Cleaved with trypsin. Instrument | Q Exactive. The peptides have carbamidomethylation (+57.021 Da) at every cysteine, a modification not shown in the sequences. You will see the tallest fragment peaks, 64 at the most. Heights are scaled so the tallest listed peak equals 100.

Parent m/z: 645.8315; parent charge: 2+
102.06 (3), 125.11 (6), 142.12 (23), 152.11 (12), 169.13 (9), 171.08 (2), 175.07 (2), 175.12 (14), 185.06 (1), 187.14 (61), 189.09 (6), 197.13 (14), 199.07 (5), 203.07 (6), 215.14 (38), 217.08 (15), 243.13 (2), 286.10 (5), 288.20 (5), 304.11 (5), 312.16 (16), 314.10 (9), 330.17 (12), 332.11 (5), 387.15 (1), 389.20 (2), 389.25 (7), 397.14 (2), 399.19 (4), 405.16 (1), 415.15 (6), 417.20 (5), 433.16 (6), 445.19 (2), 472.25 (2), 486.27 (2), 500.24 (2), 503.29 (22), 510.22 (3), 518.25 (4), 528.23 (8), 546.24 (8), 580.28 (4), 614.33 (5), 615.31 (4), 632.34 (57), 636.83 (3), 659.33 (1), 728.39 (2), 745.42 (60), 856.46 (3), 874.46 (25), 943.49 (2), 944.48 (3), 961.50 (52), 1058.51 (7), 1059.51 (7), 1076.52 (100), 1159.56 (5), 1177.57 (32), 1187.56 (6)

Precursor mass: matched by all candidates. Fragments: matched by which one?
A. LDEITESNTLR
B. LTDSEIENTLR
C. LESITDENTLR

B (LTDSEIENTLR). Matching the b and y ions to the spectrum gives 5 for A, 15 for B and 10 for C.

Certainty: 99%
Identified fragments:
1076.52,y(9)
187.14,a(2)
745.42,y(6)
632.34,y(5)
961.50,y(8)
215.14,b(2)
1177.57,y(10)
874.46,y(7)
503.29,y(4)
312.16,b(3)-H2O
217.08,internal TD
175.12,y(1)
197.13,b(2)-H2O
330.17,b(3)
314.10,internal DSE-H2O
528.23,b(5)-H2O
546.24,b(5)
1059.51,y(9)-NH3
1058.51,y(9)-H2O
389.25,y(3)
433.16,internal TDSE
203.07,internal DS
189.09,internal TD-CO
286.10,internal TDS-H2O
332.11,internal DSE
288.20,y(2)
614.33,y(5)-H2O
304.11,internal TDS
417.20,b(4)
1159.56,y(10)-H2O
199.07,internal TD-H2O
518.25,a(5)
615.31,y(5)-NH3
399.19,b(4)-H2O
580.28,y(10)-H2O²⁺
102.06,imm. E
856.46,y(7)-H2O
636.83,precursor-H2O²⁺
944.48,y(8)-NH3
943.49,y(8)-H2O
175.07,internal DS-CO
445.19,internal DSEI
728.39,y(6)-NH3
472.25,y(8)-H2O²⁺
243.13,internal EI
486.27,y(4)-NH3
389.20,a(4)
185.06,internal DS-H2O
659.33,b(6)